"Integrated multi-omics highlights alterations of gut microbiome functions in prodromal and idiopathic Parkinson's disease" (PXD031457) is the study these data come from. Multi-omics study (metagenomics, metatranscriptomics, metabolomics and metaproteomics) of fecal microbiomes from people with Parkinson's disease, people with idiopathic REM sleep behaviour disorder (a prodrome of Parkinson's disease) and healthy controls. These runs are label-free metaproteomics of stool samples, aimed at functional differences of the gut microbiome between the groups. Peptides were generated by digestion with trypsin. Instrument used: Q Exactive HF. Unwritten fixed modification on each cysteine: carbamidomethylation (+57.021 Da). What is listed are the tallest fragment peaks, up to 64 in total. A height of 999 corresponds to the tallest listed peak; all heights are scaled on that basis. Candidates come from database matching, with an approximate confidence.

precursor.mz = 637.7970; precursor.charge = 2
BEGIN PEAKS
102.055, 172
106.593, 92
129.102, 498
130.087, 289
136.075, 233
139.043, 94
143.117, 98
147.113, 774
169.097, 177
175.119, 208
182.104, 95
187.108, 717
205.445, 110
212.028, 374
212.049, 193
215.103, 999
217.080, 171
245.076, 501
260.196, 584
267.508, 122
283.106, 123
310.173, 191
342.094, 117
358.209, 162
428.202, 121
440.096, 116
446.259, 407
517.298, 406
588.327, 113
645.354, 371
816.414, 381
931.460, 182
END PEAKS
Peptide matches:
- VDEDGNGAEAGLK - 98%
Calculated monoisotopic mass: 1273.5786 Da
Precursor mass error: +0.6 ppm
Matched intensity: 67%
Measured neutral mass: 1273.579 Da
Order not fixed by the main ion series: V1-D2, G5-N6, E9-G11
Labelled peaks:
- immonium E, 102.055
- y1-H2O, 129.102
- y1-NH3, 130.087
- y1, 147.113
- a2, 187.108
- b2, 215.103
- int. DE-CO, 217.080
- int. DE, 245.076
- y2, 260.196
- y5, 517.298
- y6, 588.327
- y7, 645.354
- y9, 816.414
- y10, 931.460